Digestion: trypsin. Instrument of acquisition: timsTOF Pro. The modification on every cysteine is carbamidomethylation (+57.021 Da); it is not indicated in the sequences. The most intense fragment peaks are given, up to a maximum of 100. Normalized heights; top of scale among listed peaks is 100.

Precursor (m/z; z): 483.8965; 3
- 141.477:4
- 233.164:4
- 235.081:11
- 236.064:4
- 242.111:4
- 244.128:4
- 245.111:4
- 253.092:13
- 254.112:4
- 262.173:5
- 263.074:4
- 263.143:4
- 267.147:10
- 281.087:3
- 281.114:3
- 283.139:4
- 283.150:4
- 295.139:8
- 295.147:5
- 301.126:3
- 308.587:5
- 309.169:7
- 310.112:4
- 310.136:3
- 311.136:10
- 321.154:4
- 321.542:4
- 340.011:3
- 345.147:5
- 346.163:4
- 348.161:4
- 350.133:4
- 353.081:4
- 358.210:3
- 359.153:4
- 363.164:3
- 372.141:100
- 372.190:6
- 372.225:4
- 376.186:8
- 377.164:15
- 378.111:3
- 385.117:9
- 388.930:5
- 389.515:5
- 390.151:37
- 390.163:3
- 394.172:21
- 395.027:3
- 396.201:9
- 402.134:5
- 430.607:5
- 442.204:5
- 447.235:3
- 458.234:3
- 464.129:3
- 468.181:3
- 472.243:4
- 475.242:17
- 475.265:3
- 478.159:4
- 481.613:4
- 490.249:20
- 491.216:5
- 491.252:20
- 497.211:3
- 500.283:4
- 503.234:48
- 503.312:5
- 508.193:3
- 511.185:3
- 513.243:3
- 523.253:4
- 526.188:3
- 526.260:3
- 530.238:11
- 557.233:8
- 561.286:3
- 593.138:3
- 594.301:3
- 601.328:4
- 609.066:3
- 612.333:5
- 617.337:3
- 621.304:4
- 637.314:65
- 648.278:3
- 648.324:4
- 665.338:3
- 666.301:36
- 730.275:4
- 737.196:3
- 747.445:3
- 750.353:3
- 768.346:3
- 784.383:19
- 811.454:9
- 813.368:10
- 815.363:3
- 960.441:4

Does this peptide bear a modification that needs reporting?
No modification to report.

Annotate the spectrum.
372.141 -> b3-H2O | 637.314 -> y5 | 503.234 -> b4 | 390.151 -> b3 | 666.301 -> b5 | 490.249 -> y4 | 784.383 -> y6 | 475.242 -> a4 | 377.164 -> y3 | 253.092 -> b2 | 235.081 -> b2-H2O | 311.136 -> internal YF | 813.368 -> b6 | 376.186 -> internal FLD | 491.216 -> internal FLDD | 523.253 -> internal FFLD | 359.153 -> y3-H2O | 960.441 -> b7 | 245.111 -> y2-NH3 | 244.128 -> y2-H2O | 472.243 -> y4-H2O | 648.278 -> b5-H2O

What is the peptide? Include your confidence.
* HDHIYFFLDDK (99%)

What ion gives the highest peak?
The m/z 372.141 peak is b3-H2O, meaning the first 3 residues (HDH), charge 1+ after loss of water.

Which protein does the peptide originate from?
Hemopexin (hpxb, A0A6P6JKY0, Carassius auratus), residues 119 to 129 (shared; other genes: 5).

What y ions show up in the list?
y3, y4, y5 and y6.